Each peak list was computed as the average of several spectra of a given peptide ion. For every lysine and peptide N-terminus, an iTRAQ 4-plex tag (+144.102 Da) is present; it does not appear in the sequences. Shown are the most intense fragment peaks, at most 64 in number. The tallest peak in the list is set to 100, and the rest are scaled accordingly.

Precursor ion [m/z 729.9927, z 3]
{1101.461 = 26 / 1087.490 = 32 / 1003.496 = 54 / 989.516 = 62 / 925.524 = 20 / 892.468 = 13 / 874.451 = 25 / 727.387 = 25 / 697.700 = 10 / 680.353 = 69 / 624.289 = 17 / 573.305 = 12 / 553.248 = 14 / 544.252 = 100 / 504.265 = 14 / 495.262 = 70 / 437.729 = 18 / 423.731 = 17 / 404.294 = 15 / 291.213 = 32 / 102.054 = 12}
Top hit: S(+79.97)IQASNFEPSGS(+79.97)M(+15.99)QLK [leaning, 75%] / S(+79.97)IQASNFEPS(+79.97)GSM(+15.99)QLK [doubtful, 25%]
The site of the modification is ambiguous.
Peaks accounted for, assuming the first:
{1101.461 = 26 b(8) / 1087.490 = 32 y(8) / 1003.496 = 54 b(8)-98 / 989.516 = 62 y(8)-98 / 925.524 = 20 ? / 892.468 = 13 y(7)-98 / 874.451 = 25 b(7)-98 / 727.387 = 25 b(6)-98 / 697.700 = 10 ? / 680.353 = 69 ? / 624.289 = 17 b(4) / 573.305 = 12 ? / 553.248 = 14 b(3) / 544.252 = 100 y(8)(2+) / 504.265 = 14 ? / 495.262 = 70 y(8)-98(2+) / 437.729 = 18 ? / 423.731 = 17 ? / 404.294 = 15 y(2) / 291.213 = 32 y(1) / 102.054 = 12 immonium E}

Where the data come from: This sample is of Plasmodium falciparum origin. The spectra were recorded with HCD fragmentation.